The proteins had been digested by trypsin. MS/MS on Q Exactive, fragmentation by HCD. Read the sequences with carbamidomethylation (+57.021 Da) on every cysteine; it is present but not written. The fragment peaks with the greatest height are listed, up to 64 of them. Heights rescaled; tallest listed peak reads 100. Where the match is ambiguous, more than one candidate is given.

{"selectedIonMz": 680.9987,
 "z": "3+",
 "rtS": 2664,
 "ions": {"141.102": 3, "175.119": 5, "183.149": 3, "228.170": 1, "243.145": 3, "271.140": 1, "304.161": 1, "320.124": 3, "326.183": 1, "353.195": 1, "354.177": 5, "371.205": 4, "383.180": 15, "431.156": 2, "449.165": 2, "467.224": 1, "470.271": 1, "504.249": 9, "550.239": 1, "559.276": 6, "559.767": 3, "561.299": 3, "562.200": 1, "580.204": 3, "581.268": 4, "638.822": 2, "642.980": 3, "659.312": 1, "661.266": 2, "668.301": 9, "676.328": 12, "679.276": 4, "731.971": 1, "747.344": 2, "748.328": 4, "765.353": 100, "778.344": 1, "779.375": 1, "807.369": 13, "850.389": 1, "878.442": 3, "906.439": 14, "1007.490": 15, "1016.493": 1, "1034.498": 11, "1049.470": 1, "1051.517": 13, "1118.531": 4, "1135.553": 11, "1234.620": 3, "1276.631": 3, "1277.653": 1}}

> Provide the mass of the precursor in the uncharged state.
Computed: 2039.974 Da. Method: (m/z − 1.00728) × 3.

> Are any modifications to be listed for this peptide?
Yes. Present: a diglycine remnant of ubiquitin on K10.

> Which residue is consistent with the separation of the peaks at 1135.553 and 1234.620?
Gap: 99.067 | Match: valine (V) | Residue mass: 99.068

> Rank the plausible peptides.
KVEGFDMVQK(gg)PSNYER
Certainty: confident, 99%
Alternative assignments: none in contention

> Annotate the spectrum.
  175.119 y1+
  228.170 b2+
  304.161 y2+
  320.124 internal-GFD
  371.205 internal-QK(gg)
  383.180 y6++
  449.165 internal-EGFD
  467.224 y3+
  470.271 internal-VQK(gg)
  504.249 y7++
  559.276 y8-H2O++
  559.767 y8-NH3++
  561.299 b5+
  581.268 y4+
  638.822 b10++
  668.301 y5+
  676.328 b6+
  747.344 y6-H2O+
  748.328 y6-NH3+
  765.353 y6+
  779.375 b13-NH3++
  807.369 b7+
  878.442 a8+
  906.439 b8+
  1007.490 y7+
  1016.493 b9-H2O+
  1034.498 b9+
  1118.531 y8-NH3+
  1135.553 y8+
  1234.620 y9+
  1276.631 b10+

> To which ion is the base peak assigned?
It is y6+ at m/z 765.353: the last 6 residues (PSNYER), charge 1+.

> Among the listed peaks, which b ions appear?
b2, b5, b6, b7, b8, b9 and b10.

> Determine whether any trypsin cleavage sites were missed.
1, namely after K1.

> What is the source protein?
Perilipin-2 (Plin2, P43883), residues 202 to 217.